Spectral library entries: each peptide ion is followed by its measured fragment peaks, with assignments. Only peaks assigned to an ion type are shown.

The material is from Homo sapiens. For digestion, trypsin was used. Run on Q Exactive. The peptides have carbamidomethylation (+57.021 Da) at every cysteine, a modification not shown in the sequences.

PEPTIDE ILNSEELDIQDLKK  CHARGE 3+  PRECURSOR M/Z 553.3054
102.055 24 imm. E
129.102 43 y(1)-18
130.086 14 y(1)-17
147.113 32 y(1)
199.181 100 a(2)
227.175 26 b(2)
275.208 13 y(2)
313.115 5 int NSE-18
331.125 14 int NSE
346.125 6 int SEE
388.295 6 y(3)
503.321 5 y(4)
631.373 10 y(5)
716.370 6 y(12)^2
744.458 12 y(6)
859.488 29 y(7)
972.576 19 y(8)
1101.604 15 y(9)
1230.639 4 y(10)
Probability correct: 99%